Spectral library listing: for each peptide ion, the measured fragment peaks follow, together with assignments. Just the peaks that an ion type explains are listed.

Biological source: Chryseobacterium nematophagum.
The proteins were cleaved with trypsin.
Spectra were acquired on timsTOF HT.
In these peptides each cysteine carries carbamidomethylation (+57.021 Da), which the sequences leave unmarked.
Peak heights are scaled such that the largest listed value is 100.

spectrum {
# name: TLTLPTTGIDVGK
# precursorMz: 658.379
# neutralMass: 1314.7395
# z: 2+
"mass","RA","Ion"
"298.176","11.4","b3-H2O"
"316.187","9.7","b3"
"401.275","2.0","a4"
"411.260","6.2","b4-H2O"
"418.232","2.0","y4"
"429.272","2.1","b4"
"531.312","1.5","y5"
"585.288","6.2","int PTTGID"
"588.336","3.6","y6"
"689.387","3.6","y7"
"772.417","1.1","y8-H2O"
"790.433","4.4","y8"
"869.472","3.5","y9-H2O"
"887.485","100.0","y9"
"1000.567","10.9","y10"
"1101.617","16.0","y11"
}
Chance of being right: 99%

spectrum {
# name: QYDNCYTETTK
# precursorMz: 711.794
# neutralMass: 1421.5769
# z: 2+
"mass","RA","Ion"
"478.243","42.7","y4"
"508.719","28.5","y8^2"
"561.285","38.6","y5-H2O"
"579.303","100.0","y5"
"664.212","82.6","b5-NH3"
"742.362","95.3","y6"
"1131.461","81.0","y9"
"1158.419","26.0","b9-NH3"
}
Chance of being right: 99%